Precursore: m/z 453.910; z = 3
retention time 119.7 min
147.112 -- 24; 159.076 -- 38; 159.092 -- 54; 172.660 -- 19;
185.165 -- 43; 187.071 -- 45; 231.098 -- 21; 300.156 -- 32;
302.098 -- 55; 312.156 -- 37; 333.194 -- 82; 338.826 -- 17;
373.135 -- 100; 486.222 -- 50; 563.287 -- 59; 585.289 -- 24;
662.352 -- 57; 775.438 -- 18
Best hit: DADALVIVTEWK
Certainty: very high, 99%
Lower-ranked matches: -
Modifications: none
Source protein: UDP-glucose 6-dehydrogenase (ugd, Q1LQG4)
Protein positions: 398-409
Neutral mass: 1358.708 Da
Fragment matches:
b4	373.14
y2	333.19
y4	563.29
y5	662.35
b3	302.10
imm(W)	159.09
b5	486.22
b2	187.07
a2	159.08
DAL internal	300.16
b6	585.29
y1	147.11
TE internal	231.10
y6	775.44

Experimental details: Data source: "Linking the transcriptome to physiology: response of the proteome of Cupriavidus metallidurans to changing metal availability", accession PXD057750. Origin (species): Cupriavidus metallidurans CH34. Conditions of this sample: medium: Tris-buffered mineral salt medium with sodium gluconate. Cleavage enzyme: trypsin. Spectra were acquired by HCD fragmentation; the instrument was Orbitrap Exploris 480.